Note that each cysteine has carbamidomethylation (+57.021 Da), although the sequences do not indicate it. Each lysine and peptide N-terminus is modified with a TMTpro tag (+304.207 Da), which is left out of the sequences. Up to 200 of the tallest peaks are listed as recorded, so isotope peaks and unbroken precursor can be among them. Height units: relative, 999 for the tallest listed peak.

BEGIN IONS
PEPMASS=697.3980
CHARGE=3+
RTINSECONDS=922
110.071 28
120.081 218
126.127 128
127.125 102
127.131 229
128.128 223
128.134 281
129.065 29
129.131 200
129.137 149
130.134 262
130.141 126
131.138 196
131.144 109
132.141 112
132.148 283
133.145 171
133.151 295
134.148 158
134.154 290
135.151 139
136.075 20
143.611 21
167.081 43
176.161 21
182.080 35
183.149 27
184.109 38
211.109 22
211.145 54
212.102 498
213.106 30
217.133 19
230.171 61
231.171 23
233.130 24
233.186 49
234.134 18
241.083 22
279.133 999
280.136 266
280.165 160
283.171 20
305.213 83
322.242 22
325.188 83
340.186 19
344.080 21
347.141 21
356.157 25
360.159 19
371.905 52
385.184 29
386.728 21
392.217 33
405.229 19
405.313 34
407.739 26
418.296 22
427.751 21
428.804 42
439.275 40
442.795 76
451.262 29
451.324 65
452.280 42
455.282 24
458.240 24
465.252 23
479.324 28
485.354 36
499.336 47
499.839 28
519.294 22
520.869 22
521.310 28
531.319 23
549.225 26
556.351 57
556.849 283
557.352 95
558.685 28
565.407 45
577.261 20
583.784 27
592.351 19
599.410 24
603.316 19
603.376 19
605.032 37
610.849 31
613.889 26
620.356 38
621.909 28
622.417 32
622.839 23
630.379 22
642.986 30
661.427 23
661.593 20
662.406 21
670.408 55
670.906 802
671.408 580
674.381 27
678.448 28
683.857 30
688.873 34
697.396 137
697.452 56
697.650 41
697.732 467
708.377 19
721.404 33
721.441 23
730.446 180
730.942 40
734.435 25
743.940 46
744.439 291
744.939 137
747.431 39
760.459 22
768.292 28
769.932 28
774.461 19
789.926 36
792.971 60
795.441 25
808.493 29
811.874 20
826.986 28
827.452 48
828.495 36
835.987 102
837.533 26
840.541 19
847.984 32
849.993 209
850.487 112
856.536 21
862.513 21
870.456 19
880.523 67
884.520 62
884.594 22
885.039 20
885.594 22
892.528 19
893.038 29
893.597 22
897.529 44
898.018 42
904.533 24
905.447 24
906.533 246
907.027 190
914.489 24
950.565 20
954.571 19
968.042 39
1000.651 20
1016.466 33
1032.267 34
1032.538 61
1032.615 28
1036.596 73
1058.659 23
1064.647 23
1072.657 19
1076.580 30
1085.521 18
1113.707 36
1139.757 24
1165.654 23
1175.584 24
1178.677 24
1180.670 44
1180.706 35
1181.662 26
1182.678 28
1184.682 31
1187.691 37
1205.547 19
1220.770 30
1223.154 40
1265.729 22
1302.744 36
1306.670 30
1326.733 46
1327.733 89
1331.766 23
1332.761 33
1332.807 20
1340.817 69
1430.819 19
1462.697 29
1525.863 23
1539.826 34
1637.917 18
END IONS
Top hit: FKLDLDFPNLPY [confident, 99%]
Modified residues: only the fixed ones | Chemical formula: C89[13C]14H154N16[15N]4O25 | Error: -1.1 ppm | Share of listed intensity explained: 64% | Source protein: Glutathione S-transferase Mu 3 (GSTM3, P21266) | Residues: 55-66 | Taxon: Homo sapiens | Specificity: one end was not made by the enzyme | Order taken from the database: L5-D6
Fragment assignments: y1 182.080 | y2 279.133 | y3 392.217 | y5 603.316 | b1 452.280 | b2 884.594 | b2(2+) 442.795 | b3(2+) 499.336 | b4(2+) 556.849 | b6 1340.817 | b6(2+) 670.906 | b7(2+) 744.439 | b8(2+) 792.971 | b9(2+) 849.993 | b10(2+) 906.533 | b10-H2O(2+) 897.529 | b10-NH3(2+) 898.018 | parent(3+) 697.396 | int. LP-CO 183.149 | int. PN-CO 184.109 | int. LP 211.145 | int. PN 212.102 | int. PNL 325.188 | immonium F 120.081 | immonium Y 136.075 | intact tag 305.213 | tag reporter 126.127 | tag reporter 127.125 | tag reporter 127.131 | tag reporter 128.128 | tag reporter 128.134 | tag reporter 129.131 | tag reporter 129.137 | tag reporter 130.134 | tag reporter 130.141 | tag reporter 131.138 | tag reporter 131.144 | tag reporter 132.141 | tag reporter 132.148 | tag reporter 133.145 | tag reporter 133.151 | tag reporter 134.148 | tag reporter 134.154 | tag reporter 135.151 | int. PN iso1 213.106 | y2 iso1 280.136 | b3(2+) iso1 499.839 | b4(2+) iso1 557.352 | b6(2+) iso1 671.408 | b7(2+) iso1 744.939 | b2 iso1 885.594 | b10(2+) iso1 907.027

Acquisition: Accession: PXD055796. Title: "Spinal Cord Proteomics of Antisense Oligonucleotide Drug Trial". The sample originates from Homo sapiens. Conditions of this sample: run type: fraction series; material: spinal cord tissue; extract: high-pH reversed-phase peptide fraction; fraction: 24. Digestion was done with trypsin. Instrument: Orbitrap Astral (fragmentation by HCD).